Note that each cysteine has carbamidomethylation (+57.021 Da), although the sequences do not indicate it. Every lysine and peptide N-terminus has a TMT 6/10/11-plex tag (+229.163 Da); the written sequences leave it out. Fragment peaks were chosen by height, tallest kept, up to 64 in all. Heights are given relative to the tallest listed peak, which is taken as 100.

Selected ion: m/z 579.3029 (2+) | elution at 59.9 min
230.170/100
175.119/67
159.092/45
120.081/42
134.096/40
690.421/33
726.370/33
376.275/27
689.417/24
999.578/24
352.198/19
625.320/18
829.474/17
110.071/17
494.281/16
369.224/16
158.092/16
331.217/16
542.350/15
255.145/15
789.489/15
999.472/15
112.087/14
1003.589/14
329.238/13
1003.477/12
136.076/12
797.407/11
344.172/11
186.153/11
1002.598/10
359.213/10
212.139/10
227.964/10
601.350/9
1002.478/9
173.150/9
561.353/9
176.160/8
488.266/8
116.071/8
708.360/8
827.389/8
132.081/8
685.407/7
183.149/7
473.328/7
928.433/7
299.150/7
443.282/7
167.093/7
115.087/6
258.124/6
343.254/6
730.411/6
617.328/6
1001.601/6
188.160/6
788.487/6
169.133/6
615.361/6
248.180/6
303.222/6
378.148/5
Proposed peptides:
1. TYMTAWR, probability 0.98
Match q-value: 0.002 | From protein: Small ribosomal subunit protein bS16m (mRpS16, Q9V6Y3) | Order taken from the database: none
Fragment assignments: 112.087 R-17 immonium, 136.076 Y immonium, 158.092 y1-17, 159.092 W immonium, 175.119 y1, 230.170 intact tag, 303.222 a1, 331.217 b1, 344.172 y2-17, 494.281 b2, 625.320 b3, 708.360 b4-18, 726.370 b4, 797.407 b5, 827.389 y6

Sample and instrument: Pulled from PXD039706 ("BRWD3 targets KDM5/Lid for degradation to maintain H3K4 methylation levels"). Origin (species): Drosophila melanogaster. Conditions of this sample: material: embryos; time: 18-24 h after egg laying; extract: anti-HA immunoprecipitation; mixed conditions: BRWD3-HA IP and Oregon-R control IP, 3 replicates each. Enzyme used for proteolysis: trypsin. Mass spectrometer Orbitrap Fusion, fragmentation HCD.